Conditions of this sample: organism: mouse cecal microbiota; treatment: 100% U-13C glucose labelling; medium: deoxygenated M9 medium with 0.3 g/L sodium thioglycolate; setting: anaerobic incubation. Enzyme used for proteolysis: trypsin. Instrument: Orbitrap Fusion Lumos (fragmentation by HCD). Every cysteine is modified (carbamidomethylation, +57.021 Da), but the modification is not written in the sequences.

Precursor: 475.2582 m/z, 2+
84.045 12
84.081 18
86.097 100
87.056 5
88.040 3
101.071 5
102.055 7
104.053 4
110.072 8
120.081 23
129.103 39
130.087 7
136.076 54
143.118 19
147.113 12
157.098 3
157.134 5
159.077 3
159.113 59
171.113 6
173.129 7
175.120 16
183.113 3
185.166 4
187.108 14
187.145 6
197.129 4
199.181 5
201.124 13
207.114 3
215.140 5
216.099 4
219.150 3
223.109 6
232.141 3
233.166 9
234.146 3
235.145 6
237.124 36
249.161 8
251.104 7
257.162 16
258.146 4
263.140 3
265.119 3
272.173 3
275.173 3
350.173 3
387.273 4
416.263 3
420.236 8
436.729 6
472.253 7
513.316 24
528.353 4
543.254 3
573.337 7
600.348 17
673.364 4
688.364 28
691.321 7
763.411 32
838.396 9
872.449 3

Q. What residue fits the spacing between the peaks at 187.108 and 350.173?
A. That is a gap of 163.065, so it matches tyrosine (Y) (residue mass 163.063).

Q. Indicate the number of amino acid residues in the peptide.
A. 9 residues long.

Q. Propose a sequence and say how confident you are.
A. SVYSPGALR [98%]

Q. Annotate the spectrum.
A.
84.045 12 ?
84.081 18 ?
86.097 100 L/I immonium
87.056 5 ?
88.040 3 ?
101.071 5 ?
102.055 7 ?
104.053 4 ?
110.072 8 ?
120.081 23 ?
129.103 39 ?
130.087 7 ?
136.076 54 Y immonium
143.118 19 ?
147.113 12 ?
157.098 3 ?
157.134 5 ?
159.077 3 ?
159.113 59 a2
171.113 6 ?
173.129 7 ?
175.120 16 y1
183.113 3 ?
185.166 4 ?
187.108 14 b2
187.145 6 ?
197.129 4 ?
199.181 5 ?
201.124 13 ?
207.114 3 ?
215.140 5 ?
216.099 4 ?
219.150 3 ?
223.109 6 YS-CO internal
232.141 3 ?
233.166 9 ?
234.146 3 ?
235.145 6 VY-CO internal
237.124 36 ?
249.161 8 ?
251.104 7 YS internal
257.162 16 y5 2+
258.146 4 ?
263.140 3 VY internal
265.119 3 ?
272.173 3 ?
275.173 3 ?
350.173 3 b3
387.273 4 ?
416.263 3 y4
420.236 8 ?
436.729 6 ?
472.253 7 ?
513.316 24 y5
528.353 4 ?
543.254 3 ?
573.337 7 ?
600.348 17 y6
673.364 4 ?
688.364 28 ?
691.321 7 ?
763.411 32 y7
838.396 9 ?
872.449 3 ?

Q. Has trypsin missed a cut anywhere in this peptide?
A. It has none.

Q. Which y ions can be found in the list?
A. y1, y4, y5, y6 and y7.

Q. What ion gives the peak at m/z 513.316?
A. Ion y5 is the peak at m/z 513.316: the last 5 residues (PGALR), charge 1+.